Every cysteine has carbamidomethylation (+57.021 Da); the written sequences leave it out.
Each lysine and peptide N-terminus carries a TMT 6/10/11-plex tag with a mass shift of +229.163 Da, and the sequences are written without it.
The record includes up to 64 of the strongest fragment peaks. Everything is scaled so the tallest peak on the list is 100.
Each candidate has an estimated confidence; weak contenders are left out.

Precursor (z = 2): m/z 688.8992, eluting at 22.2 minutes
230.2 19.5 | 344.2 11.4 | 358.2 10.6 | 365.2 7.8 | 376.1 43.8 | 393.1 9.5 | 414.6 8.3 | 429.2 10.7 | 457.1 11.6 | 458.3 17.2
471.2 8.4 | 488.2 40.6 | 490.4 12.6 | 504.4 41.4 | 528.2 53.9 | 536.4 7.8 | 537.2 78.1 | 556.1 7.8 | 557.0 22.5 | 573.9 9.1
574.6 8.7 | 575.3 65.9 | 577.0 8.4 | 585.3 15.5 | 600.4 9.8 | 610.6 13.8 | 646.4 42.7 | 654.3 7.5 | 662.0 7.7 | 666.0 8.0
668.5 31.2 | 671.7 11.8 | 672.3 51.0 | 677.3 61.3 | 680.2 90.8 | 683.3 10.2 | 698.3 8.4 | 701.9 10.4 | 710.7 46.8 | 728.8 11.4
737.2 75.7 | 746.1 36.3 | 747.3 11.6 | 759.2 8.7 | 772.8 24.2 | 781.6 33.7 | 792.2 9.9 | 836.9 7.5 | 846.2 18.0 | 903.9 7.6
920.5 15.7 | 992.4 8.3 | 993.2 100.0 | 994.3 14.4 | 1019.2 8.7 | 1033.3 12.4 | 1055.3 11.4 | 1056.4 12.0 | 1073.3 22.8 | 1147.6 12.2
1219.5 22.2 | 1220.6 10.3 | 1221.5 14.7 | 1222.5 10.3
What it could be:
1) NIQTNSNK [good, 95%]
Modifications: only the fixed ones; Chemical formula: C52[13C]8H103N15[15N]2O19; Calculated monoisotopic mass: 1375.7825 Da; Precursor error: +1.0 ppm; Intensity explained: 17%; Cleavages seen: 5 of 7; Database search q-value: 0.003; Observed mass: 1375.784 Da
Interpreted peaks:
344.2: b1
358.2: y1-H2O
376.1: y1
429.2: a2
457.1: b2
490.4: y2
585.3: b3
680.2: p-H2O 2+
792.2: y5
920.5: y6
1033.3: y7

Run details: Species in the dataset: Homo sapiens and Mus musculus. Experimental condition: material: hippocampus; tmt channels: Ubqln2 knockout and wild type littermates mixed; method: TMT10-plex SPS-MS3, Orbitrap Fusion; fraction: 7. Protein digestion was performed with trypsin. Precursor fragmentation: CID. Fragment masses are of low resolution, good to about 0.5 m/z.